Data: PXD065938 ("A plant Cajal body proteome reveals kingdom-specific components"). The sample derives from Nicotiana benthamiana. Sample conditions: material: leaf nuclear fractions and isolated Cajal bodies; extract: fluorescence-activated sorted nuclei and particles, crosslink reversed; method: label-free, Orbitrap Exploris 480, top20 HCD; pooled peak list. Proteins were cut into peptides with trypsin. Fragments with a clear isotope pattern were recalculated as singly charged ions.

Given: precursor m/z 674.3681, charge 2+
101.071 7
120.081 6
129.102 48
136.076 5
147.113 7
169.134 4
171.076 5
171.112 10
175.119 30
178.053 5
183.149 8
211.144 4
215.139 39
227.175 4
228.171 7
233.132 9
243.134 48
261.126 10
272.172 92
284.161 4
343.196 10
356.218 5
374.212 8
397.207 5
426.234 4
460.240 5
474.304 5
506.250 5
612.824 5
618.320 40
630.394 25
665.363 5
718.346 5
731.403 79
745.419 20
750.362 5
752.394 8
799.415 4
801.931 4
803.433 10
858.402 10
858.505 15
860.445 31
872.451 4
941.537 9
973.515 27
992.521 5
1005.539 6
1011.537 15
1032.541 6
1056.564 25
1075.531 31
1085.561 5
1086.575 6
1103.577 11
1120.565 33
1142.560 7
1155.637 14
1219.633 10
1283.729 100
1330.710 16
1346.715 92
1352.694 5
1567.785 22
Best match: KVDM[Oxidation]LDGVTVVR, probability 0.99
Chemical formula: C57H102N16O19S | Mass error: -0.8 ppm | Explained intensity: 20% | Bond coverage: 8 of 11 | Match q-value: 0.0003 | Source protein: 60S ribosomal protein L9-1 (LOC104248939, A0A1U7YNN3) | Residues: 128-139 | Stretches of unproven order: G7-V8, T9-V11
Peak identities: 175.12 -> y1+, 211.14 -> b2-NH3+, 228.17 -> b2+, 343.20 -> b3+, 426.23 -> b4-CH4SO+, 474.30 -> y4+, 630.39 -> y6+, 665.36 -> prec-H2O++, 718.35 -> b6+, 745.42 -> y7+, 858.51 -> y8+, 941.54 -> y9-CH4SO+, 1005.54 -> y9+, 1056.56 -> y10-CH4SO+, 1120.57 -> y10+, 1155.64 -> y11-CH4SO+, 1219.63 -> y11+